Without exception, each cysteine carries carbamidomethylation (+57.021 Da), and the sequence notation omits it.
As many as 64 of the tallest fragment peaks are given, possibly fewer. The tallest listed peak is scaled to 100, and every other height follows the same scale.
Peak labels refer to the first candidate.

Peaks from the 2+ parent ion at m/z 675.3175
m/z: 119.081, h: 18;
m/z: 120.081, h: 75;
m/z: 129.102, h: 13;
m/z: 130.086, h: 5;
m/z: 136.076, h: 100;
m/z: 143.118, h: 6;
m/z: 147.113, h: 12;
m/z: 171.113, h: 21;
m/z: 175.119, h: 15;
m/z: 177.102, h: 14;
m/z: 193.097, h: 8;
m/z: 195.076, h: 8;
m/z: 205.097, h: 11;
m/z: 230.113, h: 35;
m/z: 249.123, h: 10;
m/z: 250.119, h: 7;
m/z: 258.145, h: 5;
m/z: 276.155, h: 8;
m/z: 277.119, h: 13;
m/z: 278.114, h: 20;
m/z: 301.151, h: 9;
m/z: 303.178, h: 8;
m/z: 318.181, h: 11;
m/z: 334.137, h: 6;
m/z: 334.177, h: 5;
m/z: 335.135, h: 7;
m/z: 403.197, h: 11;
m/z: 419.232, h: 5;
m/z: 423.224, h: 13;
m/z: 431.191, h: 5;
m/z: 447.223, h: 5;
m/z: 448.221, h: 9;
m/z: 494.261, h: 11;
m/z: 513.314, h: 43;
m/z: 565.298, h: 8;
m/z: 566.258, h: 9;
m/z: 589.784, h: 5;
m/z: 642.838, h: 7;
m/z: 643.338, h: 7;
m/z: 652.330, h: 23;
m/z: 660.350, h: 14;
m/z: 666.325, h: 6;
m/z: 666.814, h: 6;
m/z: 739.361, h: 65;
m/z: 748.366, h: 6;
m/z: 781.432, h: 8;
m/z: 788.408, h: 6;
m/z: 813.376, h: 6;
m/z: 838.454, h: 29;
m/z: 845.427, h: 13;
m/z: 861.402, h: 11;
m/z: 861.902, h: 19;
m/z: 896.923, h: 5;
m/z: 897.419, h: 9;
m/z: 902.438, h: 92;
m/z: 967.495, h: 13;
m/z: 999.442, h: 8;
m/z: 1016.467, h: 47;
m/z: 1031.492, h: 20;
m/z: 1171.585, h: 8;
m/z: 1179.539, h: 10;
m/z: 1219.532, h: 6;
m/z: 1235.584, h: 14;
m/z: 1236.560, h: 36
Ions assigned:
- y1 +K, 147.113
- y2 +E, 276.155
- y3 +F, 423.224
- y4 +A, 494.261
- y5 +A, 565.298
- y6 +S, 652.330
- y7 +S, 739.361
- y9 +NY, 1016.467
- y10 +Y, 1179.539
- y11 +G, 1236.560
- b2 +LG, 171.113
- b3 +Y, 334.177
- b4 +N, 448.221
- y1-H2O, 129.102
- y1-NH3, 130.086
- y2-H2O, 258.145
- y9-NH3, 999.442
- y11-NH3, 1219.532
- b4-NH3, 431.191
- a2, 143.118
- precursor-NH3^2, 666.814
- int SAA, 230.113
- int FE-CO, 249.123
- int YN-CO, 250.119
- int FE, 277.119
- int YN, 278.114
- int GYN, 335.135
- immonium F, 120.081
- immonium Y, 136.076
Match: LGYNYSSAAFEK, probability 90%
Elemental formula: C62H88N14O20 | Error: -7.0 ppm | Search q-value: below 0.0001 | Residues whose order the peaks leave open: none
Likely interfering peptide: IGFEGGQM(+15.99)PIQR, 2+, precursor 674.84. Ions: y1 175.119, y2 303.178, b3 318.181, b4 447.223, y4 513.314, y5 660.350, y6 788.408, y7 845.427, y9 1031.492, y11 1235.584

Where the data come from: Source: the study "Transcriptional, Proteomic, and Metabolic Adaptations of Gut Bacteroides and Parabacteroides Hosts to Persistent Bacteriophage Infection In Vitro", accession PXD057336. Digestion was done with trypsin. Fragment spectra were generated by HCD and measured on Orbitrap Exploris 480.